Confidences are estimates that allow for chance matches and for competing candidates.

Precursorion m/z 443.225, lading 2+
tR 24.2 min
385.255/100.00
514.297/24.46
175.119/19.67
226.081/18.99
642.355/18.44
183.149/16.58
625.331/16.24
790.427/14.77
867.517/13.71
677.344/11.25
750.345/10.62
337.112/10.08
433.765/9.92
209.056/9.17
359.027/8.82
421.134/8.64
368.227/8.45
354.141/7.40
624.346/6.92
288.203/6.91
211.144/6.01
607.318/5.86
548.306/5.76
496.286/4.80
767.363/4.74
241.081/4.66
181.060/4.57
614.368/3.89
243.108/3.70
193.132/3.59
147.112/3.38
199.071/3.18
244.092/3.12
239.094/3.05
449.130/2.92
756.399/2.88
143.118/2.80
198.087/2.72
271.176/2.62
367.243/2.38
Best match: ENQEPLR (very strong)
Mods: none
Formula: C36H60N12O14
Calculated mass: 884.4352 Da
Intensity explained: 65%
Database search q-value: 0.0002
Protein: Nestin (NES, P48681)
Species: Homo sapiens
Fragment matches: 175.119 is y1+ | 183.149 is internal PL-CO | 211.144 is internal PL | 226.081 is b2-H2O+ | 243.108 is internal NQ | 244.092 is b2+ | 271.176 is y2-NH3+ | 288.203 is y2+ | 354.141 is b3-H2O+ | 367.243 is y3-H2O+ | 368.227 is y3-NH3+ | 385.255 is y3+ | 496.286 is y4-H2O+ | 514.297 is y4+ | 624.346 is y5-H2O+ | 625.331 is y5-NH3+ | 642.355 is y5+ | 756.399 is y6+

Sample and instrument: Material from Homo sapiens was analysed. Recorded for this sample: material: kidney allograft glomeruli (laser-microdissected, FFPE). Enzyme: trypsin. The experiment used Q Exactive as its mass spectrometer.